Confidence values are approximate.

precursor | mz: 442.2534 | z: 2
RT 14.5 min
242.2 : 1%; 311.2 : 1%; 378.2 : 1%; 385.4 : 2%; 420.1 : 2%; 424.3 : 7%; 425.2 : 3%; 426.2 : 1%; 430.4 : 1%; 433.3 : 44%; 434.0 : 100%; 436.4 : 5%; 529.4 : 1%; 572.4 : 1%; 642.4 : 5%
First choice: QIIAHSSK
P(correct): 99%
Modified residues: none
Molecular formula: C38H66N12O12
Share of listed intensity explained: 28%
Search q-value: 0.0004
Taxon: Mus musculus
Observed mass: 882.492 Da
Residues whose order the peaks leave open: Q1-I2, I3-K8
Peak labels:
* 433.3 = precursor-18(2+)
* 642.4 = y(6)

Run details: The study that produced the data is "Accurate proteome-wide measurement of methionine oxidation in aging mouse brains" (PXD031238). Sample: Mus musculus. Cortex lysed in SDS/TEAB, oxidized with 18O or 16O H2O2, reduced, alkylated, S-trap trypsin digest; light/heavy titration mixes, high-pH C18 spin fractionation; nanoLC C18 on Orbitrap Fusion Lumos, DDA with ion-trap CID MS2. Sample details: strain: C57BL/6; material: brain cortex. The digest was prepared with trypsin. Instrument used: Orbitrap Fusion Lumos. Fragmentation used: CID. Low-resolution MS/MS; allow 0.5 m/z on fragment masses.